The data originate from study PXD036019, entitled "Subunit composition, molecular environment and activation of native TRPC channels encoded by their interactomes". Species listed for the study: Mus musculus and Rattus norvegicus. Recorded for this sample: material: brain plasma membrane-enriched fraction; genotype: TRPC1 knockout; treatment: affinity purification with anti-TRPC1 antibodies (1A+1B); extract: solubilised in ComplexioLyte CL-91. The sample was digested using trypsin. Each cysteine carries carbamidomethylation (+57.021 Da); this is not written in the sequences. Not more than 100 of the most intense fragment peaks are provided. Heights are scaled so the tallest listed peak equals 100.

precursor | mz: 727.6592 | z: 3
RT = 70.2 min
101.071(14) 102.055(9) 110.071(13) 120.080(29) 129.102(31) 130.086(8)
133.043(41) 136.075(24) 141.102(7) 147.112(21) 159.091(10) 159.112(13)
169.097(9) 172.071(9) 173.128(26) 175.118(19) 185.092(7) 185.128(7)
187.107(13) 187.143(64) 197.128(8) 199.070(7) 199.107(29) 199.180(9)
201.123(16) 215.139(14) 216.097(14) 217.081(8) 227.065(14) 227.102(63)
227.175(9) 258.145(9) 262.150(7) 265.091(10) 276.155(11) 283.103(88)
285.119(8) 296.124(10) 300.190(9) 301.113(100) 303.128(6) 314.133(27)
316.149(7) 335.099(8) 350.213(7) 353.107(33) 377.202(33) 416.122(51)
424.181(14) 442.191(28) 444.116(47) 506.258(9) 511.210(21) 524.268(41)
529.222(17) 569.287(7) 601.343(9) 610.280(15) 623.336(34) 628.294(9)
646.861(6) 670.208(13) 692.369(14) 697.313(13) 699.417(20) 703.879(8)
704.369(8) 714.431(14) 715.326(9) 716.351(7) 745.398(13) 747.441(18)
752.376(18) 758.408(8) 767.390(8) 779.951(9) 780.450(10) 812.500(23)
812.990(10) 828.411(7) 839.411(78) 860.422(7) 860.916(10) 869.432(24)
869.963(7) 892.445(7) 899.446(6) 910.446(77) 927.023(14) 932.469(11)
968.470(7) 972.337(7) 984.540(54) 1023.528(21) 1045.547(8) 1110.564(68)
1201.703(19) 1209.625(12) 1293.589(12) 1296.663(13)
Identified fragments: y1 +K = 147.112; y2 +E = 276.155; y3 +T = 377.202; y4 +F = 524.268; y5 +V = 623.336; y6 +E = 752.376; y7 +S = 839.411; y8 +A = 910.446; y9 +L = 1023.528; y10 +S = 1110.564; y11 +V = 1209.625; y12 +S = 1296.663; y16(2+) = 869.432; b2 +[Gln->pyro-Glu]-QD = 227.065; b4 +GC = 444.116; b6 +PE = 670.208; b9 +SQS = 972.337; y1-H2O = 129.102; y1-NH3 = 130.086; y2-H2O = 258.145; y4-H2O = 506.258; y8-H2O = 892.445; y16-H2O(2+) = 860.422; y16-NH3(2+) = 860.916; a2 = 199.070; a4 = 416.122; internal SQS-H2O = 285.119; internal PES-H2O = 296.124; internal VSL = 300.190; internal SQS = 303.128; internal PES = 314.133; internal SEV = 316.149; internal PESQ = 442.191; internal PESQS = 529.222; internal PESQSV = 628.294; imm(Q) = 101.071; imm(E) = 102.055; imm(F) = 120.080; imm(C(cam)) = 133.043
Interpretation: [Gln->pyro-Glu]-QDGCPESQSVSLASEVFTEK, 0.99
Modified residues: cyclisation to pyroglutamate on the N-terminus
Molecular formula: C91H141N23O37S
Mass error: -1.0 ppm
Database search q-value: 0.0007
Protein: Ankyrin-2 (Ank2, Q8C8R3)
Residues: 2286-2305
Neutral mass: 2179.956 Da